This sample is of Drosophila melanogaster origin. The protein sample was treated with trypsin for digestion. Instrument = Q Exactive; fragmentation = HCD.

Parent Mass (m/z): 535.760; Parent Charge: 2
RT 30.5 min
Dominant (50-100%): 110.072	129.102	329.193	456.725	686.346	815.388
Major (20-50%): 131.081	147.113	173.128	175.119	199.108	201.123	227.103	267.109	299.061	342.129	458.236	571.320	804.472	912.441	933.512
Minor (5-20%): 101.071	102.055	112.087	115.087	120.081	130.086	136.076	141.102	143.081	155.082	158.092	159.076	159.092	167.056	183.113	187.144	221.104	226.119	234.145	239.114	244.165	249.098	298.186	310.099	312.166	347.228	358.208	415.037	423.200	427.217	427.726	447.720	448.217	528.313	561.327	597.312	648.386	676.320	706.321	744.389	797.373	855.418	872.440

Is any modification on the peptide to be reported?
No.

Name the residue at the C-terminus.
Arginine, R.

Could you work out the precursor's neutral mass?
1069.505 Da, which is the difference m/z − 1.00728 multiplied by 2.

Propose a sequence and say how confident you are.
SAPEDIEPGR
Reliability: 99%

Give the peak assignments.
imm(E) = 102.06, imm(R-NH3) = 112.09, a2 = 131.08, y1-NH3 = 158.09, b2 = 159.08, y1 = 175.12, y3-NH3 = 312.17, y3 = 329.19, internal PED = 342.13, y8-H2O(2+) = 447.72, y8(2+) = 456.73, y4 = 458.24, y5 = 571.32, y6 = 686.35, y7-H2O = 797.37, y7 = 815.39, y8 = 912.44

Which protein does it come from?
Cleavage stimulation factor subunit 1 (CstF50, Q9V9V0), residues 142 to 151.